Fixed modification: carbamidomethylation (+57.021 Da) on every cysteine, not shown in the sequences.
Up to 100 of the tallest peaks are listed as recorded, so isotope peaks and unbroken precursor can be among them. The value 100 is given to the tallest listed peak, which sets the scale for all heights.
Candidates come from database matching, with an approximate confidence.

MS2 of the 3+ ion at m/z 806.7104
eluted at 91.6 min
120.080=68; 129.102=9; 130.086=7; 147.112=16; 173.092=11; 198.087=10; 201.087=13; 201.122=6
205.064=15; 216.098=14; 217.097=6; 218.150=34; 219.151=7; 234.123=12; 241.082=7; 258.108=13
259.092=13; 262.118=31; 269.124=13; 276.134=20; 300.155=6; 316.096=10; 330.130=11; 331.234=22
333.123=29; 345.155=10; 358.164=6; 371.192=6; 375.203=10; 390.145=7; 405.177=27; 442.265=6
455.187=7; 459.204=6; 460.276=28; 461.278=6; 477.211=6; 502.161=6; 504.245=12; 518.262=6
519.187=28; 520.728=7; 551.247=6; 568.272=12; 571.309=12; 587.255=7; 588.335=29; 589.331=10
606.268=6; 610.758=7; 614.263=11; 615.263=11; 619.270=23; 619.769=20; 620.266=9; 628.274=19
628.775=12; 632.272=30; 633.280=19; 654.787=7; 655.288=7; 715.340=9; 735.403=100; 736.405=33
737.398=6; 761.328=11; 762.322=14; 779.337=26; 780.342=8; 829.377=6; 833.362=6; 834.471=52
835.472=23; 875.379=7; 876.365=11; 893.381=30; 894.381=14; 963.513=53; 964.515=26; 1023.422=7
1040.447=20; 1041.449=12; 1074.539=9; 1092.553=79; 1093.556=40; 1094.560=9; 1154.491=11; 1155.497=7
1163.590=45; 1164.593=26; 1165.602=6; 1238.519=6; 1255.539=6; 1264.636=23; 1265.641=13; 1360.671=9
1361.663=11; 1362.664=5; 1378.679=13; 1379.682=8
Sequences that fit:
1. M[Oxidation]GQGELFNFNTAEEVFQEIAK - high
Calculated mass: 2417.1209 Da; Mass error: -4.8 ppm; Backbone bonds with an ion: 19 of 20
Fragment assignments: 120.08 is imm F, 129.10 is y1-H2O, 130.09 is y1-NH3, 147.11 is y1, 173.09 is internal TA, 198.09 is internal NT-H2O, 201.09 is internal AE, 201.12 is y2-NH3, 205.06 is b2, 216.10 is internal NT, 218.15 is y2, 219.15 is y2 isotope, 234.12 is internal FN-CO, 241.08 is internal EE-H2O, 258.11 is internal QE, 259.09 is internal EE, 262.12 is internal FN, 269.12 is b3-CH4SO, 276.13 is internal FQ, 300.16 is internal GEL, 316.10 is b3-NH3, 330.13 is internal AEE, 331.23 is y3, 333.12 is b3, 371.19 is internal QEI, 375.20 is internal LFN, 390.15 is b4, 405.18 is internal FQE, 442.27 is y4-H2O, 455.19 is b5-CH4SO, 460.28 is y4, 461.28 is y4 isotope, 477.21 is internal NFNT, 502.16 is b5-NH3, 504.25 is internal ELFN, 518.26 is internal FQEI, 519.19 is b5, 568.27 is b6-CH4SO, 571.31 is y5-NH3, 588.34 is y5, 614.26 is b6-H2O, 632.27 is b6, 633.28 is b6 isotope, 715.34 is b7-CH4SO, 735.40 is y6, 736.41 is y6 isotope, 761.33 is b7-H2O, 779.34 is b7, 780.34 is b7 isotope, 829.38 is b8-CH4SO, 834.47 is y7, 835.47 is y7 isotope, 893.38 is b8, 894.38 is b8 isotope, 963.51 is y8, 964.52 is y8 isotope, 1023.42 is b9-NH3, 1040.45 is b9, 1041.45 is b9 isotope, 1074.54 is y9-H2O, 1092.55 is y9, 1093.56 is y9 isotope, 1094.56 is y9 2nd isotope, 1154.49 is b10, 1155.50 is b10 isotope, 1163.59 is y10, 1164.59 is y10 isotope, 1165.60 is y10 2nd isotope, 1238.52 is b11-NH3, 1255.54 is b11, 1264.64 is y11, 1265.64 is y11 isotope, 1360.67 is y12-H2O, 1361.66 is y12-NH3, 1362.66 is y12-NH3 isotope, 1378.68 is y12, 1379.68 is y12 isotope

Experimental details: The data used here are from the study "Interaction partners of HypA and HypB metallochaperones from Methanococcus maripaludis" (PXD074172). The origin of the sample is Methanococcus maripaludis. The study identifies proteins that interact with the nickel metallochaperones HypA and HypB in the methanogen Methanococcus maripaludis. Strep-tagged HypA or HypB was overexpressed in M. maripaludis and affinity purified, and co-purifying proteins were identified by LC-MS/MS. Recorded for this sample: material: Strep-Tactin affinity-purified protein complexes. Peptides were generated by digestion with trypsin. Which instrument? Orbitrap Fusion Lumos.